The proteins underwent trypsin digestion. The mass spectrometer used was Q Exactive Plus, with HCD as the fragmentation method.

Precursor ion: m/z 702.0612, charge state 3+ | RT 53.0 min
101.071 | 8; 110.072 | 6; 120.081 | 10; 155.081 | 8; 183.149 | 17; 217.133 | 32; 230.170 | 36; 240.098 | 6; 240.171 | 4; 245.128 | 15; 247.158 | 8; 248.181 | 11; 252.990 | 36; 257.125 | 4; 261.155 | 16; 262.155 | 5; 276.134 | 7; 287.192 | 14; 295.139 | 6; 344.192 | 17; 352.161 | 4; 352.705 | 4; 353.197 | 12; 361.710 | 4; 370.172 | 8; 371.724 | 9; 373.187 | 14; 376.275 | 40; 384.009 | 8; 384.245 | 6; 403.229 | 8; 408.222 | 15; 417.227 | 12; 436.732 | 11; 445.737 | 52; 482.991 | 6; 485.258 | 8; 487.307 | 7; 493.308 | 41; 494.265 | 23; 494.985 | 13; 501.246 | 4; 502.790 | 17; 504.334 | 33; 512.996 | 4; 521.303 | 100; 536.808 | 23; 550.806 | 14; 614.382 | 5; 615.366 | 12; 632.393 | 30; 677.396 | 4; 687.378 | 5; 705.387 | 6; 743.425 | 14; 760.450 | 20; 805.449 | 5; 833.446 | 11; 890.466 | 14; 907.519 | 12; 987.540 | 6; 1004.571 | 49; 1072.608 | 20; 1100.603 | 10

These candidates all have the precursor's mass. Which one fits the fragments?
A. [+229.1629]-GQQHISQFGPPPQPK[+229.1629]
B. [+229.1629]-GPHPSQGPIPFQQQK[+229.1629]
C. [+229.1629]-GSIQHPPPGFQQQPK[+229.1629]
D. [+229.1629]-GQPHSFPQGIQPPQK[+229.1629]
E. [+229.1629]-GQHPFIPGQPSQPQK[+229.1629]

Answer: B ([+229.1629]-GPHPSQGPIPFQQQK[+229.1629]).

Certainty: firm
Assignments:
b3	521.303
b7 2+	445.737
y6	1004.571
a3	493.308
y1	376.275
intact tag	230.170
y2	504.334
internal PF-CO	217.133
y3	632.393
b8 2+	494.265
y4	760.450
a9	1072.608
y6 2+	502.790
b5-H2O 2+	344.192
b3 2+	261.155
internal PF	245.128
b6-H2O 2+	408.222
b1	287.192
b7	890.466
b9 2+	550.806
y4-NH3	743.425
internal PFQ	373.187
b6 2+	417.227
b5 2+	353.197
y5	907.519
y3-NH3	615.366
b7-H2O 2+	436.732
b6	833.446
b9	1100.603
immonium F	120.081
internal PSQG	370.172
internal GP	155.081
b8-H2O 2+	485.258
immonium Q	101.071
y2-NH3	487.307
internal FQ	276.134
immonium H	110.072
b5	705.387
b2	384.245
y3-H2O	614.382
a6	805.449
b5-H2O	687.378
internal QQ	257.125
internal PFQQ	501.246
a5	677.396